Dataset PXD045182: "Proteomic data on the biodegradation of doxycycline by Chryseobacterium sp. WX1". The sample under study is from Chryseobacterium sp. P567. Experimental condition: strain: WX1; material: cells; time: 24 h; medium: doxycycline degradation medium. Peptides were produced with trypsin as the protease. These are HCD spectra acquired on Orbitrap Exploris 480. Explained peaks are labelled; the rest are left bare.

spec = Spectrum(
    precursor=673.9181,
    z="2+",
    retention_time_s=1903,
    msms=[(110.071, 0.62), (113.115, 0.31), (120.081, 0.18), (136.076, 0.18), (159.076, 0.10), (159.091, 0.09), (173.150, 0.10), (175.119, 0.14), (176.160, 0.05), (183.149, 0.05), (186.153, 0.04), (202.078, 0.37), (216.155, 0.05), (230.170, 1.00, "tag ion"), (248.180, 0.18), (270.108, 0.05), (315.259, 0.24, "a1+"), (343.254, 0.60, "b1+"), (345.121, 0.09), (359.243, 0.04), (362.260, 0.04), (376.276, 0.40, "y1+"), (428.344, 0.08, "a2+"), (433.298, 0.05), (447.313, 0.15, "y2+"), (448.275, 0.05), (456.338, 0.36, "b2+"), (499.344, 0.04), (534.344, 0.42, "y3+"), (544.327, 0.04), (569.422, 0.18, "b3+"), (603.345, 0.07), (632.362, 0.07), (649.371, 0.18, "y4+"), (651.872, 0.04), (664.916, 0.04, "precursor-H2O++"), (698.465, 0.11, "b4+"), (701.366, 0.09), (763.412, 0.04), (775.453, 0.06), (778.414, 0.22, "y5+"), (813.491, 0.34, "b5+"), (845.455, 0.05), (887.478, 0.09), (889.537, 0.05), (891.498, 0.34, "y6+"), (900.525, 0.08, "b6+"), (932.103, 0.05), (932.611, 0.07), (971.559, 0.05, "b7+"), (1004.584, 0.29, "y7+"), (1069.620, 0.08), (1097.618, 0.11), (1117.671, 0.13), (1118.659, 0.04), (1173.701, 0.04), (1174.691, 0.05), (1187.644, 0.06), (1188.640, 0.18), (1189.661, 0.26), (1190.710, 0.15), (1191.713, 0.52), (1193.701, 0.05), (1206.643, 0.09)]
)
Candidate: [+229.1629]-LILEDSAK[+229.1629] (0.99)
Chemical formula: C55[13C]8H109N11[15N]2O18
Observed mass: 1345.822 Da
Specificity: one end was not made by the enzyme
Order not fixed by the main ion series: none